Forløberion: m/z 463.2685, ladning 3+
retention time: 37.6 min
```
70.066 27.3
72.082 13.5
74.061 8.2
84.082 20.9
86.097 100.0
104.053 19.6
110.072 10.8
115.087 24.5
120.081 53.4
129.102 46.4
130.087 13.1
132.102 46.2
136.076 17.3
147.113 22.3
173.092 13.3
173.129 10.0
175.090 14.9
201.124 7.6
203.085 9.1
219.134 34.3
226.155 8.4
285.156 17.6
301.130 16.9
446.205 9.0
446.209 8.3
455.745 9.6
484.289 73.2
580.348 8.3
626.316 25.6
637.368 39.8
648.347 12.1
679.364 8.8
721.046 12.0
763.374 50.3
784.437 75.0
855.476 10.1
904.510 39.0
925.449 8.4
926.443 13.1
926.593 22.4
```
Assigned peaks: 70.066 = imm(P) | 72.082 = imm(V) | 74.061 = y1++ | 84.082 = imm(K-NH3) | 86.097 = imm(L/I) | 104.053 = imm(M) | 129.102 = y1-H2O | 130.087 = y1-NH3 | 147.113 = y1 | 484.289 = b4 | 679.364 = y6 | 904.510 = y8
Plausible peptides:
* RVIDPKKAMAMK (90%)
Chemical formula: C60H110N18O15S2; Calculated mass: 1386.7839 Da; Precursor error: -0.2 ppm; Intensity explained: 40%; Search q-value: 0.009; Source protein: Heterogeneous nuclear ribonucleoprotein A/B (HNRNPAB, Q99729); Protein's organism: Homo sapiens; Precursor neutral mass: 1386.784 Da
Probable second peptide in the scan: AAFGGTFKK, charge 2, m/z 463.76; its peaks: 580.348 = y5 | 637.368 = y6 | 784.437 = y7 | 855.476 = y8

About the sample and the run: Species sampled: Homo sapiens. Digestion protocol: none (no protease). Instrument: orbitrap.